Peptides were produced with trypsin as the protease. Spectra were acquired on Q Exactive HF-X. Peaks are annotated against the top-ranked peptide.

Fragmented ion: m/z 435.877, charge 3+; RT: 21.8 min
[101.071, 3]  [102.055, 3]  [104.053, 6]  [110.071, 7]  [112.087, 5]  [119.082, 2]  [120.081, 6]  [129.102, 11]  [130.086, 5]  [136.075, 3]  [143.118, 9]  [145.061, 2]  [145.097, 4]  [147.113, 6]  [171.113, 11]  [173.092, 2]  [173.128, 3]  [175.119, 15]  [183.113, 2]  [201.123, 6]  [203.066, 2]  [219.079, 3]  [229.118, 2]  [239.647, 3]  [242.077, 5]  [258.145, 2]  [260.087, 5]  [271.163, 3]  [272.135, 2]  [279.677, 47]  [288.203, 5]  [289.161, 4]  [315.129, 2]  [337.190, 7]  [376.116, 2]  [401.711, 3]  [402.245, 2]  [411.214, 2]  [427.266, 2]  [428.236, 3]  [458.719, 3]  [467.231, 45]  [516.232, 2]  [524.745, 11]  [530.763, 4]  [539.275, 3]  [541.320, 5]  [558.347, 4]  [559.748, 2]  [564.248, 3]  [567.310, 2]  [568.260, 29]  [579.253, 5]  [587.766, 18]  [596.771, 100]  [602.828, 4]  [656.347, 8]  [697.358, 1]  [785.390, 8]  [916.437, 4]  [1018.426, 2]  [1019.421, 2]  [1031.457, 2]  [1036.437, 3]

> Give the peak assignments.
102.055	Imm-E
104.053	Imm-M
112.087	Imm-R-NH3
143.118	a2
145.061	GS internal
171.113	b2
175.119	y1
201.123	DL-CO internal
203.066	SD internal
229.118	DL internal
242.077	GSD-H2O internal
258.145	b3
260.087	GSD internal
271.163	y4-NH3++
272.135	y2-NH3
279.677	y4++
289.161	y2
337.190	y5++
376.116	DME internal
401.711	y6++
428.236	y3-NH3
458.719	y7-NH3++
467.231	y7++
516.232	y8-NH3++
524.745	y8++
541.320	y4-NH3
558.347	y4
559.748	y9-NH3++
568.260	y9++
587.766	y10-H2O++
596.771	y10++
656.347	y5-NH3
785.390	y6-NH3
916.437	y7-NH3
1031.457	y8-NH3

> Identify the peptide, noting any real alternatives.
LGSDMEDLRNR [very strong]

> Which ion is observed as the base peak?
m/z 596.771 is assigned as y10++, that is, the last 10 residues (GSDMEDLRNR), charge 2+.